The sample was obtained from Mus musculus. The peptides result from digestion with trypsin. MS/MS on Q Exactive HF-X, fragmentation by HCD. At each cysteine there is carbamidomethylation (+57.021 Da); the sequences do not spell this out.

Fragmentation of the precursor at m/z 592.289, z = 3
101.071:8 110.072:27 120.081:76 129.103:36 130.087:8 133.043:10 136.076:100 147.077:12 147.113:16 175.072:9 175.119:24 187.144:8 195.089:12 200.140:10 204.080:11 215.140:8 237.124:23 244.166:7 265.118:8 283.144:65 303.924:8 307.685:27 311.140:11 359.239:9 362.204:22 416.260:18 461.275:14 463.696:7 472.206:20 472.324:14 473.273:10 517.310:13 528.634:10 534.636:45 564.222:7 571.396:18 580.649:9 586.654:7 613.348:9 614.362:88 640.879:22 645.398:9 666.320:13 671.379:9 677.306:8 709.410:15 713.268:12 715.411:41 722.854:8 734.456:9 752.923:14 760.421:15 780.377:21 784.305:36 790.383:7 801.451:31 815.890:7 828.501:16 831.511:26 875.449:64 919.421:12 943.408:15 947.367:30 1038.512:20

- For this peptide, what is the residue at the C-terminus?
  It is arginine (R).

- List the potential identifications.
  #1 GHTACADAYLTPTIQR (confidence 0.99)

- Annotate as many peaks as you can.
  y1+	175.119
y3+	416.260
y4+	517.310
y5+	614.362
y5++	307.685
y6+	715.411
y7+	828.501
b2+	195.089
b7+	713.268
b8+	784.305
b9+	947.367
immonium Q	101.071
immonium H	110.072
immonium C(cam)	133.043
immonium Y	136.076

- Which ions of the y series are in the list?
  y1, y3, y4, y5, y6 and y7.

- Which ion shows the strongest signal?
  The peak at m/z 136.076 belongs to immonium Y, i.e. the immonium ion of tyrosine.